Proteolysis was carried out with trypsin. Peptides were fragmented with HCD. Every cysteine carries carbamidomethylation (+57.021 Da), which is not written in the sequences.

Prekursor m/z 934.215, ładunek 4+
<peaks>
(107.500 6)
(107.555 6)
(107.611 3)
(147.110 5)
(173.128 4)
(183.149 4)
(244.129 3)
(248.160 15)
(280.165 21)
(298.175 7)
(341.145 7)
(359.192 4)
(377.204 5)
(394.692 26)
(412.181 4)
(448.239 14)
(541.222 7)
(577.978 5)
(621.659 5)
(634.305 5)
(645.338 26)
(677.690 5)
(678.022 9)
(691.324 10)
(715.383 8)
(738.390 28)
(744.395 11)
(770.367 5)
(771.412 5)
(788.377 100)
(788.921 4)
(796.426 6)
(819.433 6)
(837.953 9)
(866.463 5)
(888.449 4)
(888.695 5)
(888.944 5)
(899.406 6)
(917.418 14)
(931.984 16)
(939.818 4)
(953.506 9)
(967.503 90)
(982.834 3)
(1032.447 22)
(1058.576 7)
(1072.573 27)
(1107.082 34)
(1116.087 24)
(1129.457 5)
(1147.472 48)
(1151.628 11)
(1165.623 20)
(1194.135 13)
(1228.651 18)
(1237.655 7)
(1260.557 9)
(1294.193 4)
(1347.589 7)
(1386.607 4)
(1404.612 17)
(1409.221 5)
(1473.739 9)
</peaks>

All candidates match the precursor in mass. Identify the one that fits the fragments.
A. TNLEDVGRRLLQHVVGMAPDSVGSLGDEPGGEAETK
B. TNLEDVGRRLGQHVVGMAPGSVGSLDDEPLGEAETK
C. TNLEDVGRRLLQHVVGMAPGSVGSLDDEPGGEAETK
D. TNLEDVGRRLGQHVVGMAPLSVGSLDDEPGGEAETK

D
Number of matched b and y ions: 14 for A, 13 for B, 27 for C and 35 for D.

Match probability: 99%
Labelled peaks:
147.110	y1
244.129	SVG internal
248.160	y2
280.165	PLS-H2O internal
298.175	PLS internal
341.145	EPGG internal
359.192	y3-H2O
377.204	y3
394.692	y8++
412.181	PGGEA internal
448.239	y4
541.222	PGGEAE internal
577.978	b16+++
621.659	b17+++
634.305	y6
645.338	b18+++
677.690	b19+++
678.022	b19+++ M+1
691.324	y7
715.383	b20+++
744.395	b21+++
770.367	y8-H2O
788.377	y8
796.426	b23+++
837.953	b15++
866.463	b16++
899.406	y9-H2O
917.418	y9
931.984	b17++
939.818	b27+++
967.503	b18++
982.834	b28+++
1032.447	y10
1072.573	b20++
1107.082	b21-H2O++
1116.087	b21++
1129.457	y11-H2O
1147.472	y11
1165.623	b22++
1194.135	b23++
1228.651	b24-H2O++
1237.655	b24++
1260.557	y12
1294.193	b25++
1347.589	y13
1386.607	y14-H2O
1404.612	y14
1409.221	b27++
1473.739	b28++